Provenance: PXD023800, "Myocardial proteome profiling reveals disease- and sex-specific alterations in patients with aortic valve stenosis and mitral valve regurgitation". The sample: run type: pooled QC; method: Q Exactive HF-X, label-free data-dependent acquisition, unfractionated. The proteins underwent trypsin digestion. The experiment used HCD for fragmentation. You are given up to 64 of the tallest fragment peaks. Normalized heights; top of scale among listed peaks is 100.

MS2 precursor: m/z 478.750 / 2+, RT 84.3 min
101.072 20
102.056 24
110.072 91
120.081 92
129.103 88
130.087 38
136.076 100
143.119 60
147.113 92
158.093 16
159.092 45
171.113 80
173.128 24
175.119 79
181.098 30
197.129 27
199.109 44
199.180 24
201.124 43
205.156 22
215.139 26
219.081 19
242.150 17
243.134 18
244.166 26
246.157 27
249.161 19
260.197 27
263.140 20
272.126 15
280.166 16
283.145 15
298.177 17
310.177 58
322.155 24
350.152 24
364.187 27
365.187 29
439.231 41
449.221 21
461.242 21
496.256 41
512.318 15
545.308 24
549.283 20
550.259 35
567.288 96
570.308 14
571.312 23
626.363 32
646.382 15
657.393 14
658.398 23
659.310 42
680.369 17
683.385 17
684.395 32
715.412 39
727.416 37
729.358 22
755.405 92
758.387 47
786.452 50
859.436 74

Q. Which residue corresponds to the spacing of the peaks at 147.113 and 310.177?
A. Taking the difference yields 163.064, in agreement with tyrosine (Y), residue mass 163.063.

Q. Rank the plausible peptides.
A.
1. PTVYWYK, probability 0.99

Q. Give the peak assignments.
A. 136.076 immonium Y, 147.113 y1, 129.103 y1-H2O, 171.113 a2, 859.436 y6, 310.177 y2, 758.387 y5, 159.092 immonium W, 199.109 b2, 496.256 y3, 130.087 y1-NH3, 181.098 b2-H2O, 364.187 TVY internal, 461.242 b4, 449.221 VYW internal, 298.177 b3, 280.166 b3-H2O